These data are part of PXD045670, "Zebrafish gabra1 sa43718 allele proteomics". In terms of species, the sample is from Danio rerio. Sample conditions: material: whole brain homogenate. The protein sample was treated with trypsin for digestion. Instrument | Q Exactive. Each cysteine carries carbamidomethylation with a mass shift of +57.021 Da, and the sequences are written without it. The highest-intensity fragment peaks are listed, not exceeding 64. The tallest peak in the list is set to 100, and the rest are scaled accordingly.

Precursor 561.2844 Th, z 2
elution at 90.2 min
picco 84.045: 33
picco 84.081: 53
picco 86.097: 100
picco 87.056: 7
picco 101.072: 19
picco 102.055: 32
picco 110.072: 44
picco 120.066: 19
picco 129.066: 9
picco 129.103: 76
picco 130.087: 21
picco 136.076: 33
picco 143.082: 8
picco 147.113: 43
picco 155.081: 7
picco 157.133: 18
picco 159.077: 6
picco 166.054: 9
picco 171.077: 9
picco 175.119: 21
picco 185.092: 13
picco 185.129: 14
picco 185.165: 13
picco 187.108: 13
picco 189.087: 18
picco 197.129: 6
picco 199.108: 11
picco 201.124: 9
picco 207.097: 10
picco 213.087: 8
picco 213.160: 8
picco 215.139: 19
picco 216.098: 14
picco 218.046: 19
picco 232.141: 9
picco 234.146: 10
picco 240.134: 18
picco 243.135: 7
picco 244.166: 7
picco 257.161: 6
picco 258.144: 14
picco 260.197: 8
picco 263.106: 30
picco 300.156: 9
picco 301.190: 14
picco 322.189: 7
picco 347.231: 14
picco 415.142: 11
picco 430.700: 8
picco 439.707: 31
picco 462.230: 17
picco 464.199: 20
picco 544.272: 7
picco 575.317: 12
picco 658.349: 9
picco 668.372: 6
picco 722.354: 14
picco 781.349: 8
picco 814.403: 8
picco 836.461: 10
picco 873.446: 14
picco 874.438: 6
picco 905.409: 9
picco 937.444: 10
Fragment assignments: 175.119 (y1 +R) | 232.141 (y2 +G) | 462.230 (y4 +TE) | 575.317 (y5 +I) | 722.354 (y6 +M[Oxidation]) | 937.444 (y8 +SQ) | 185.129 (b2 +IA) | 873.446 (y8-CH4SO) | 157.133 (a2) | 244.166 (a3) | 84.045 (imm(E-H2O)) | 86.097 (imm(L/I)) | 101.072 (imm(Q)) | 102.055 (imm(E))
Best match: IASQM[Oxidation]ITEGR - 0.99
PTMs: oxidation on M5
Chemical formula: C45H80N14O17S
Monoisotopic mass: 1120.5547 Da
Error: -0.4 ppm
Intensity explained: 29%
Backbone bonds with an ion: 6 of 9
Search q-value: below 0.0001
Residues whose order the peaks leave open: I1-A2, S3-Q4, T7-E8